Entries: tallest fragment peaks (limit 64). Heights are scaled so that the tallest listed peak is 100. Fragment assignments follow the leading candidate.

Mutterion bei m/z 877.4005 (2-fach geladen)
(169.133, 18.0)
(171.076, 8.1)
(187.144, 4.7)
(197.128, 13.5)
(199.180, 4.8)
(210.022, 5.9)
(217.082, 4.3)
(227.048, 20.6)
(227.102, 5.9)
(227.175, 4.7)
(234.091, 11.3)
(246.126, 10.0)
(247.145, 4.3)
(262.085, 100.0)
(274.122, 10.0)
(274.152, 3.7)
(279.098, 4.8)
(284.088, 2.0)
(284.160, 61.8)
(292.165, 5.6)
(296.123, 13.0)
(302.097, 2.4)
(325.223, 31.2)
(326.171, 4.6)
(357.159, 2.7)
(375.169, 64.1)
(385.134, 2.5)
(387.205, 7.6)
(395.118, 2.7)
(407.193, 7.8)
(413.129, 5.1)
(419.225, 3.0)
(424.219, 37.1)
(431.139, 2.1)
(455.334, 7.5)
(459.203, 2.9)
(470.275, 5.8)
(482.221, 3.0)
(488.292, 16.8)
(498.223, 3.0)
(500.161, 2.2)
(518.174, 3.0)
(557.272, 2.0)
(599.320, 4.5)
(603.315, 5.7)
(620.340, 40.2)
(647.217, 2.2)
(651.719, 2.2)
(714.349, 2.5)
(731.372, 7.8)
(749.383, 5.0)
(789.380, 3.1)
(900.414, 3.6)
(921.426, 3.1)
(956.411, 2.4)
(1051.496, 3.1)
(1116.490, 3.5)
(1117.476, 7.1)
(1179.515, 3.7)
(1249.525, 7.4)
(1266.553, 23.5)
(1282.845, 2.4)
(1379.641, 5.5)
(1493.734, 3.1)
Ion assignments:
169.13 → internal PV-CO
197.13 → internal PV
199.18 → internal LL-CO
217.08 → internal SE
227.10 → internal EP
227.18 → internal LL
234.09 → a2
246.13 → internal C[+57.0215]L-CO
262.09 → b2
274.12 → internal C[+57.0215]L
279.10 → y2-NH3
284.09 → internal EGD-H2O
292.17 → internal KY
296.12 → y2
302.10 → internal EGD
325.22 → internal PVK
326.17 → internal EPV
357.16 → b3-H2O
375.17 → b3
387.21 → internal C[+57.0215]LL
407.19 → y3-NH3
424.22 → y3
431.14 → internal EEGD
557.27 → b5-H2O
603.32 → y5-NH3
620.34 → y5
731.37 → y6-H2O
749.38 → y6
921.43 → y8
1179.52 → y10
1249.53 → y11-NH3
1266.55 → y11
1379.64 → y12
Match: TC[+57.0215]LLSEEGDEPVKYN [high, 99%]
PTMs: carbamidomethylation on C2
Formula: C74H116N18O29S
Cleavages seen: 9 of 14
Neutral mass: 1752.786 Da

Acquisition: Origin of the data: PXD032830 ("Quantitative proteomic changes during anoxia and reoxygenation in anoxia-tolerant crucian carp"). The sample: organism: Carassius carassius. Digestion protease: trypsin. These spectra were measured on Q Exactive.